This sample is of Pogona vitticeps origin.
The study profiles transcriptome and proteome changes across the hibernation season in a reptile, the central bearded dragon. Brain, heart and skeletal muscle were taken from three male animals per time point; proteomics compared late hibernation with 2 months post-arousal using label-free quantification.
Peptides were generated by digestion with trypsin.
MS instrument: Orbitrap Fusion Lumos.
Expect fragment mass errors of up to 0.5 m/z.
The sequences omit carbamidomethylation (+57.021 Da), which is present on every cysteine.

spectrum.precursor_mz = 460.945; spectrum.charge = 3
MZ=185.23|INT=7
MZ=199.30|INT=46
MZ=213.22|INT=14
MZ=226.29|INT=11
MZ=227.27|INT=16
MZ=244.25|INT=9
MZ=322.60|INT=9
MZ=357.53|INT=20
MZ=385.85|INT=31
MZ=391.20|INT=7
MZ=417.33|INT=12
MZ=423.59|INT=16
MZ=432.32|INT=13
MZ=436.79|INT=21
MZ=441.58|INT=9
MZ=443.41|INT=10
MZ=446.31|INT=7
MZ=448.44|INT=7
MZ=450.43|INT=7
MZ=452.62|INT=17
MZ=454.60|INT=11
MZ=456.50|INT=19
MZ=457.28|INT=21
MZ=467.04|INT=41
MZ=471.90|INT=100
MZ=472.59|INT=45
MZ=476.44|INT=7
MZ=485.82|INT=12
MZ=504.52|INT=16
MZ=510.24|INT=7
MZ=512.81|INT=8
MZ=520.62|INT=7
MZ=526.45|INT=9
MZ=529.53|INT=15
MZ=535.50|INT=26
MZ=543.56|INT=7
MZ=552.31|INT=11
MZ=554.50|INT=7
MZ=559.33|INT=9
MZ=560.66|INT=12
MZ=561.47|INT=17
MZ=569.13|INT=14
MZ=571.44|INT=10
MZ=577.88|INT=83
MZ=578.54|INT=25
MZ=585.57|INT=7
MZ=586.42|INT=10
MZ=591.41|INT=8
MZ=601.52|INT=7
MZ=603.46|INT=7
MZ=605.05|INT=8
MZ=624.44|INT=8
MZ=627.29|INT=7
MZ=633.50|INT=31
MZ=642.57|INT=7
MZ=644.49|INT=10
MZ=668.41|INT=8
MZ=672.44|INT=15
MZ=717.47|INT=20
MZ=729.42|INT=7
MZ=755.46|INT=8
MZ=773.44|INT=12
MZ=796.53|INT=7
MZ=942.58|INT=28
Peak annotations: 504.52 y4, 603.46 y5 +V, 717.47 y6 +N, 942.58 y8 +PK, 471.90 y8^2+, 529.53 y9^2+ +D, 577.88 y10^2+ +P, 385.85 y10^3+, 227.27 b2 +LI, 585.57 y5-18, 586.42 y5-17, 199.30 a2, 423.59 y7^2+ or y11^3+
Assignment: LIPDPKNVTKQK
Match probability: 0.99
Alternative assignments: none found
Theoretical neutral mass: 1379.8136 Da; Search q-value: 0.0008